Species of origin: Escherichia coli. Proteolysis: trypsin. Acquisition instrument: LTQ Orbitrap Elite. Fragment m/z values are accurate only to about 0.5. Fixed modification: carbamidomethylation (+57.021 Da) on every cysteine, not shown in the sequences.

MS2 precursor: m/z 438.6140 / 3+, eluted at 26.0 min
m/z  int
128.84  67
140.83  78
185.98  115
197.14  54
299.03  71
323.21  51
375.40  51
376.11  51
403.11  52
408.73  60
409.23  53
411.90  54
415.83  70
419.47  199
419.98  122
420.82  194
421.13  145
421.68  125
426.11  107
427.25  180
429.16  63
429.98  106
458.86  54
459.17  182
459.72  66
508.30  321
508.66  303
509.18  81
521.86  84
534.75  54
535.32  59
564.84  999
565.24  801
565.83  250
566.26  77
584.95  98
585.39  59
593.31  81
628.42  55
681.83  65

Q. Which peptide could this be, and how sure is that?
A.
#1 GKLVTRIQTAVK - 0.99

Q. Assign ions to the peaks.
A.
- y10++, 564.84
- y9++, 508.30
- y8++, 459.17
- y11+++, 419.98
- b2, 185.98
- b10++, 534.75

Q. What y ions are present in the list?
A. y8, y9, y10 and y11.

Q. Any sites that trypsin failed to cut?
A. The number of missed sites is 2: after K2 and R6.